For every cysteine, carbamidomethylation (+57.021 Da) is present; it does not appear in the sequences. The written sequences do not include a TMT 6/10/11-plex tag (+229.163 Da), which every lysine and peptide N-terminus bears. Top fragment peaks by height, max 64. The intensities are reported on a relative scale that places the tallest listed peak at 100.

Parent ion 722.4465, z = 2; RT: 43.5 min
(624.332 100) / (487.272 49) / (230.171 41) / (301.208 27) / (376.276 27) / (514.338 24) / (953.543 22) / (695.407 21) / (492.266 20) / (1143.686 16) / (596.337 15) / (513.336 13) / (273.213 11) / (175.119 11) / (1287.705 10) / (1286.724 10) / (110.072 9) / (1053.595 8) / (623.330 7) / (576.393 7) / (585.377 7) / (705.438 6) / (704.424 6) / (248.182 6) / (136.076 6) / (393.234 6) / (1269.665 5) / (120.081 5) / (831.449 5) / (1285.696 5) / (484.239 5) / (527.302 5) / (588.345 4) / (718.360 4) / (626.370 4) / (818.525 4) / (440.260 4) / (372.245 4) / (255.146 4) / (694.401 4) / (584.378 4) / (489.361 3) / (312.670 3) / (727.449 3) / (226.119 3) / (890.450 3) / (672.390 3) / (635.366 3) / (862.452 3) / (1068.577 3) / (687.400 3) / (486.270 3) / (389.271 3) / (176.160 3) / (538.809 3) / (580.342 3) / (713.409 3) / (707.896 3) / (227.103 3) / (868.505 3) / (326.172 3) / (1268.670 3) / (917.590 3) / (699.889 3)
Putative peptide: APEVIESLK 99%
Modifications: only the fixed ones; Backbone bonds with an ion: 7 of 8
Peaks accounted for: y1 at 376.276, y2 at 489.361, y3 at 576.393, y4 at 705.438, y5 at 818.525, y6 at 917.590, y8 at 1143.686, b1 at 301.208, b3 at 527.302, b4 at 626.370, b6 at 868.505, a1 at 273.213, intact tag at 230.171

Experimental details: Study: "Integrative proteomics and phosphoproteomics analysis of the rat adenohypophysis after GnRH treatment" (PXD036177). Source organism: Rattus norvegicus. Conditions of this sample: material: adenohypophysis; multiplexed conditions: negative control and GnRH (gonadorelin) treated. The protein sample was treated with trypsin for digestion. Acquired on Q Exactive HF with HCD.